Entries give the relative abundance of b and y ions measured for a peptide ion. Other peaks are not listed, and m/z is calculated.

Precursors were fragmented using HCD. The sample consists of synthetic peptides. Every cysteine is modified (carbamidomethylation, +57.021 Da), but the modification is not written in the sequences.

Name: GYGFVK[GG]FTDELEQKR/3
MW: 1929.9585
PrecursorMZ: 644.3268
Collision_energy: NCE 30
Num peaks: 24
175.119 8 y1
221.092 16 b2
278.114 20 b3
303.214 2 y2
337.203 5 y5(2+)
401.725 4 y6(2+)
425.182 3 b4
431.272 8 y3
509.762 8 y8(2+)
524.250 3 b5
560.315 15 y4
583.296 20 y9(2+)
673.399 7 y5
704.365 55 y10(2+)
753.899 53 y11(2+)
766.388 5 b6
802.442 14 y6
827.433 17 y12(2+)
855.944 100 y13(2+)
917.469 14 y7
1018.516 17 y8
1165.585 17 y9
1258.574 2 b10
1407.723 3 y10

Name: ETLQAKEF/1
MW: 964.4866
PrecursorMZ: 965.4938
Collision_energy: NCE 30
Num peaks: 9
166.086 13 y1
231.098 32 b2
344.182 30 b3
423.224 100 y3
472.240 61 b4
494.261 78 y4
543.277 66 b5
622.320 29 y5
800.415 92 b7

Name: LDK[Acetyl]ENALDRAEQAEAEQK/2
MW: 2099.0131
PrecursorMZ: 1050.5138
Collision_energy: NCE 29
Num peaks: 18
147.113 45 y1
275.171 100 y2
399.224 52 b3
404.214 45 y3
475.251 87 y4
604.294 36 y5
649.323 21 b11(2+)
675.331 15 y6
713.346 55 b6
803.389 19 y7
813.392 20 b14(2+)
913.432 16 b16(2+)
936.458 99 y16(2+)
1159.570 53 y10
1297.638 51 b11
1425.697 17 b12
1625.777 52 b14
1825.856 23 b16